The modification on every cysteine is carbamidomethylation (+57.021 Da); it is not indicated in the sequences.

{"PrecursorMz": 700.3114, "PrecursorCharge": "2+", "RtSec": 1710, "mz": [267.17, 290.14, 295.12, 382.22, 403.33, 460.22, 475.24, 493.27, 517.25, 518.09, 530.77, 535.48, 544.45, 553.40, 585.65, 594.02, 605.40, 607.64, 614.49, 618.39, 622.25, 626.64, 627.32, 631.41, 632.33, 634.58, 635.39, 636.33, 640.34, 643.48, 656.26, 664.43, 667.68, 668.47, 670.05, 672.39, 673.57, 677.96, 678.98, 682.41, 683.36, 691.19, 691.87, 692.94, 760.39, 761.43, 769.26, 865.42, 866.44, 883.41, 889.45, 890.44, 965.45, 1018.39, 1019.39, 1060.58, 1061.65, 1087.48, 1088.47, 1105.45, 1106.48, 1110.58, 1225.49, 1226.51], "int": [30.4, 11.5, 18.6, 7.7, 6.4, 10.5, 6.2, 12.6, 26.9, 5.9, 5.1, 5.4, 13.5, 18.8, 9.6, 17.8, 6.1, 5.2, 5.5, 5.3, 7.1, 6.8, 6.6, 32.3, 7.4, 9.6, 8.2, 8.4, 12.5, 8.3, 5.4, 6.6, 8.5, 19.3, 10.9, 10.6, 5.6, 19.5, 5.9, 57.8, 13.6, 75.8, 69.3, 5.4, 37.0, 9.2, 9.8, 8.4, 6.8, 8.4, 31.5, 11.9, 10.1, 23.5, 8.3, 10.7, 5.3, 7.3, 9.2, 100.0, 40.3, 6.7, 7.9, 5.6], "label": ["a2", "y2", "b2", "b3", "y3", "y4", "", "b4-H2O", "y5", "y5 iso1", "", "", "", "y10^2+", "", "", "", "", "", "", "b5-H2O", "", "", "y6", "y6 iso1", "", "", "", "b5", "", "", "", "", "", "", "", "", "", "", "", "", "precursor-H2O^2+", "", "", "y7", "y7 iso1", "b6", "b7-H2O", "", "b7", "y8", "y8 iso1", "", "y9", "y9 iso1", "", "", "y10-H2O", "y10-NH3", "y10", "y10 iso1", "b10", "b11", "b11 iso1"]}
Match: FFSEEENGGIDR [99%]
PTMs: none; Chemical formula: C60H86N16O23; Error: +2.2 ppm; Share of listed intensity explained: 60%; Backbone bonds with an ion: 10 of 11; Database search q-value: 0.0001; Precursor neutral mass: 1398.608 Da; Order not fixed by the main ion series: none

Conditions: Sample conditions: run type: standard; material: synthetic tryptic peptide pool. Recorded with CID fragmentation (instrument: Orbitrap Fusion ETD). Low-resolution MS/MS; allow 0.5 m/z on fragment masses. Sample: chemically synthesised peptides.